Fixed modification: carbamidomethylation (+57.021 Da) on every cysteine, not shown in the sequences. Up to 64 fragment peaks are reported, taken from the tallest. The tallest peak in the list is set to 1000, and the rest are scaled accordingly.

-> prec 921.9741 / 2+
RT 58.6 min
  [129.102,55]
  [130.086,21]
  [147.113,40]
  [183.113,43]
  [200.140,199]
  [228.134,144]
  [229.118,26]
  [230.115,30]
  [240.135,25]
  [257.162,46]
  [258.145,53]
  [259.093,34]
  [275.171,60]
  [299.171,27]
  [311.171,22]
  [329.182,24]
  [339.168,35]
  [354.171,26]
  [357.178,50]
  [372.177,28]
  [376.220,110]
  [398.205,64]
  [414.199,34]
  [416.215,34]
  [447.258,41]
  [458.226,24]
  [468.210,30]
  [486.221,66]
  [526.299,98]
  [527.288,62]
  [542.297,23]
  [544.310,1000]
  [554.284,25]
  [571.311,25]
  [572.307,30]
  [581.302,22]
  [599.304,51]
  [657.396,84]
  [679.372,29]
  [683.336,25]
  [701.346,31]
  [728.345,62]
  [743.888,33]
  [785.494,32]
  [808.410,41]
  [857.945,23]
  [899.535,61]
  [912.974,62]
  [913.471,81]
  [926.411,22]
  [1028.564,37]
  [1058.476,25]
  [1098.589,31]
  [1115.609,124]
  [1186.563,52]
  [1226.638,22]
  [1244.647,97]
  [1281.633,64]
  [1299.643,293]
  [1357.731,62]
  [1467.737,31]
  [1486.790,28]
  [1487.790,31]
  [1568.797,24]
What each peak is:
y1: 147.113
y2: 275.171
y3: 376.220
y4: 447.258
y5: 544.310
y6: 657.396
y7: 785.494
y8: 899.535
y9: 1028.564
y10: 1115.609
y11: 1244.647
y12: 1357.731
y12 2+: 679.372
y13: 1486.790
y13 2+: 743.888
y14 2+: 808.410
y15 2+: 857.945
b3: 228.134
b4: 357.178
b5: 486.221
b6: 599.304
b7: 728.345
b10: 1058.476
b11: 1186.563
b12: 1299.643
b14: 1467.737
b15: 1568.797
y1-H2O: 129.102
y1-NH3: 130.086
y2-H2O: 257.162
y2-NH3: 258.145
y5-H2O: 526.299
y5-NH3: 527.288
y10-NH3: 1098.589
y11-H2O: 1226.638
b4-H2O: 339.168
b5-H2O: 468.210
b6-H2O: 581.302
b9-H2O: 926.411
b12-H2O: 1281.633
a3: 200.140
a4: 329.182
a5: 458.226
a6: 571.311
precursor-H2O 2+: 912.974
precursor-NH3 2+: 913.471
int VE: 229.118
int TQ: 230.115
int EE: 259.093
int EEL: 372.177
int PATQ: 398.205
y13 isotope: 1487.790
Rank 1: AGVEELESENKIPATQK
Reliability: confident
PTMs: none | Share of listed intensity explained: 92% | Source protein: Heat shock factor-binding protein 1 (HSBP1, O75506) | Position in protein: 59-75 | Taxon: Homo sapiens | Order not shown by the fragments: A1-G2

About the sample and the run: The sample originates from Homo sapiens. Note that fragmentation was by HCD.